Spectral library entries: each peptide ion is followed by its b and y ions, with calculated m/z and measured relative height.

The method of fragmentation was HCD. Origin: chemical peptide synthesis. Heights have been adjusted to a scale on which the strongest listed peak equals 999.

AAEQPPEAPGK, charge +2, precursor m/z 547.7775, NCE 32
143.081 177 b2
147.113 79 y1
204.134 52 y2
272.124 142 b3
299.663 20 y6(2+)
301.187 141 y3
348.190 176 y7(2+)
372.224 52 y4
400.183 93 b4
598.320 114 y6
695.372 999 y7
723.331 88 b7
794.368 50 b8
823.431 36 y8

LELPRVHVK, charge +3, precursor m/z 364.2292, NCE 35
147.113 944 y1
243.134 468 b2
246.181 432 y2
368.235 663 y6(2+)
383.240 101 y3
424.777 544 y7(2+)
482.309 71 y4
489.298 314 y8(2+)
735.462 999 y6

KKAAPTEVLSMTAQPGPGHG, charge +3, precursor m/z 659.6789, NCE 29
129.102 383 b2(2+)
213.098 45 y2
261.127 87 y6(2+)
363.711 26 b7(2+)
367.172 131 y4
399.271 50 b4
413.245 113 b8(2+)
424.194 99 y5
469.787 63 b9(2+)
513.303 96 b10(2+)
521.247 999 y6
578.823 39 b11(2+)
629.347 135 b12(2+)
649.305 44 y7
664.866 57 b13(2+)
720.342 129 y8
726.414 104 b7
728.895 90 b14(2+)
821.390 170 y9
825.483 160 b8
924.967 273 y19(2+)
938.567 72 b9
952.431 65 y10
1025.599 46 b10
1039.463 131 y11
1152.547 39 y12
1156.639 25 b11

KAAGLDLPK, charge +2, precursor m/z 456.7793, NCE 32
147.113 335 y1
200.139 110 b2
244.166 999 y2
271.176 41 b3
357.250 290 y3
441.282 61 b5
472.277 60 y4
556.309 261 b6
642.382 185 y6
669.393 269 b7
713.419 506 y7
766.446 39 b8
784.456 696 y8

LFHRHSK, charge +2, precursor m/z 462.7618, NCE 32
147.113 229 y1
234.145 280 y2
261.160 78 b2
332.686 999 y5(2+)
346.193 78 b5(2+)
371.204 107 y3
389.709 82 b6(2+)
398.219 92 b3
406.220 918 y6(2+)
527.305 298 y4
554.320 239 b4
664.364 989 y5
691.379 132 b5
778.411 85 b6
811.432 128 y6